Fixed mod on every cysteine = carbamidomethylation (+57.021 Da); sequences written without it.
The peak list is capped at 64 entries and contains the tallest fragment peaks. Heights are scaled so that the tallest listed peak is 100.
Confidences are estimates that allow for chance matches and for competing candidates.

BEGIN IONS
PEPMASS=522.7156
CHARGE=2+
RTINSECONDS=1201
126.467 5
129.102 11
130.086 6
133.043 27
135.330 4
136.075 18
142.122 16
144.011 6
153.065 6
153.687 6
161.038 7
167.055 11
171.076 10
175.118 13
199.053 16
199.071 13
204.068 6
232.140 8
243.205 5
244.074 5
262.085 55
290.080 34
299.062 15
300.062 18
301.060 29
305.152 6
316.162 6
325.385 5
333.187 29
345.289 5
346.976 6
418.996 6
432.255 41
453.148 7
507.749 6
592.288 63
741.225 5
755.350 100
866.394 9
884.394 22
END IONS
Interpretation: CEYCVTGR [very strong]
Precursor error: +0.2 ppm
Explained intensity: 64%
Order not shown by the fragments: none
Assignments: 175.118 (y1), 232.140 (y2), 333.187 (y3), 432.255 (y4), 592.288 (y5), 755.350 (y6), 884.394 (y7), 290.080 (b2), 453.148 (b3), 316.162 (y3-NH3), 866.394 (y7-H2O), 133.043 (a1), 262.085 (a2), 136.075 (imm Y)

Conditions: Digestion protease: trypsin. Which instrument and fragmentation? Q Exactive HF and HCD.